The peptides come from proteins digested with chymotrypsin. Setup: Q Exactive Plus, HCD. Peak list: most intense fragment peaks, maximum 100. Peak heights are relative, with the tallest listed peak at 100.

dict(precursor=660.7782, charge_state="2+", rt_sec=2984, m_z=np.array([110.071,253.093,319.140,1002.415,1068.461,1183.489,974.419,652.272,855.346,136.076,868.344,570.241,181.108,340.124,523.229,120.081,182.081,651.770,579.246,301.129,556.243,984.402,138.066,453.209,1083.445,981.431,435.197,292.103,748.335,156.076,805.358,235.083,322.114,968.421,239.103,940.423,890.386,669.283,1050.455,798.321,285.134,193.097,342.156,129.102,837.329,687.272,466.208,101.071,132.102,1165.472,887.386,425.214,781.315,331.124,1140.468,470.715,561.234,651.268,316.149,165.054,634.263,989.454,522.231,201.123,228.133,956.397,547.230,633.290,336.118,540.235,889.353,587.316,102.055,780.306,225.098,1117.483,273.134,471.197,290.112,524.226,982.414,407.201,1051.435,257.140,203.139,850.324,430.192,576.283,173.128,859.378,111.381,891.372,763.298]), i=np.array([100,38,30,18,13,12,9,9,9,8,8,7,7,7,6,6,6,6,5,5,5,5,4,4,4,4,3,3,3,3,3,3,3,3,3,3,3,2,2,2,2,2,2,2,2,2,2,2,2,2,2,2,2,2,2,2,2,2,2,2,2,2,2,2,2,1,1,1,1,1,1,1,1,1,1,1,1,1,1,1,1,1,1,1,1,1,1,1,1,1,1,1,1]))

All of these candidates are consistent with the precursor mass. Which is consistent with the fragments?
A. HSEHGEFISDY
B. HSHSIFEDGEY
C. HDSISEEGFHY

The answer is C.

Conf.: 99%
Matched peaks: H immonium at 110.071, b2 at 253.093, y2 at 319.140, b9 at 1002.415, y9 at 1068.461, y10 at 1183.489, a9 at 974.419, y5 at 652.272, b8 at 855.346, Y immonium at 136.076, y7 at 868.344, b10 2+ at 570.241, b3 at 340.124, y4 at 523.229, F immonium at 120.081, y1 at 182.081, prec-H2O 2+ at 651.770, y2-H2O at 301.129, b9-H2O at 984.402, b4 at 453.209, y8 at 981.431, b4-H2O at 435.197, b2-H2O at 235.083, b3-H2O at 322.114, b6 at 669.283, y9-H2O at 1050.455, b7 at 798.321, int. FH at 285.134, int. GFH at 342.156, b8-H2O at 837.329, y3 at 466.208, y10-H2O at 1165.472, a4 at 425.214, y6 at 781.315, b10-H2O 2+ at 561.234, b6-H2O at 651.268, int. DSI at 316.149, y5-H2O at 634.263, b5-H2O at 522.231, int. SI at 201.123, b5 at 540.235, E immonium at 102.055, a2 at 225.098, int. EGFH at 471.197, int. FH-CO at 257.140, int. SI-CO at 173.128, y6-H2O at 763.298